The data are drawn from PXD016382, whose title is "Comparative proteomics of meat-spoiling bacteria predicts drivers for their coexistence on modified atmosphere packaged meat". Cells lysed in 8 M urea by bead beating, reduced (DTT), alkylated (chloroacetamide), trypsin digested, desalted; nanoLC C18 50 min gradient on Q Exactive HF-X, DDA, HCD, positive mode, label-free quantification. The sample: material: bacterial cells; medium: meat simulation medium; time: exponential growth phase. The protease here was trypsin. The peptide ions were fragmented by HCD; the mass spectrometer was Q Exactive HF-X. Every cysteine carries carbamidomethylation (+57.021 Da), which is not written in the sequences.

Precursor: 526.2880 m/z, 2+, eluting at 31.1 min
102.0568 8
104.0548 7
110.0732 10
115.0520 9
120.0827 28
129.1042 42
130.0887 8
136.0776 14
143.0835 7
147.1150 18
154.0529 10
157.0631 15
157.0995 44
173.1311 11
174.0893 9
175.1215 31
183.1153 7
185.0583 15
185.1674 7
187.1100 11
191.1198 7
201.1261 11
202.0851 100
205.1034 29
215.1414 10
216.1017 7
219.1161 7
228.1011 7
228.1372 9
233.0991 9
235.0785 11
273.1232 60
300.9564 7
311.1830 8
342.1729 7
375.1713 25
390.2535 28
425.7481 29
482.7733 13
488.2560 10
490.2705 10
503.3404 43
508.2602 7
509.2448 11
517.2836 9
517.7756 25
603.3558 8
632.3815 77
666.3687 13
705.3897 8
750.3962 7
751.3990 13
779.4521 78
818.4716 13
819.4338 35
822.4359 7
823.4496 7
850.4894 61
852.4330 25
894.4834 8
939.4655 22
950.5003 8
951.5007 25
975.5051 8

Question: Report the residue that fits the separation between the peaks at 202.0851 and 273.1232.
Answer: The interval measures 71.0381 and matches alanine (A), residue mass 71.0371.

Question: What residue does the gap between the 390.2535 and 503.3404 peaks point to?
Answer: The residue matching the gap of 113.0869 is leucine or isoleucine (L/I), residue mass 113.0841.

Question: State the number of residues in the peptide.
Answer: A total of 9 residues.

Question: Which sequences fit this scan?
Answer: SNAFEISKR
Estimated confidence: 99%

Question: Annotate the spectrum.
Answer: imm(E) = 102.06; imm(F) = 120.08; internal-IS-28 = 173.13; a2 = 174.09; y1 = 175.12; internal-IS-18 = 183.12; b2-17 = 185.06; internal-AF-28 = 191.12; internal-IS = 201.13; b2 = 202.09; internal-AF = 219.12; b3 = 273.12; y3 = 390.25; y7^2 = 425.75; y8^2 = 482.77; y4 = 503.34; p-18^2 = 517.28; p-17^2 = 517.78; y5 = 632.38; y6 = 779.45; y7 = 850.49

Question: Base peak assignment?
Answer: Assignment for m/z 202.0851: b2, i.e. the first 2 residues (SN), charge 1+.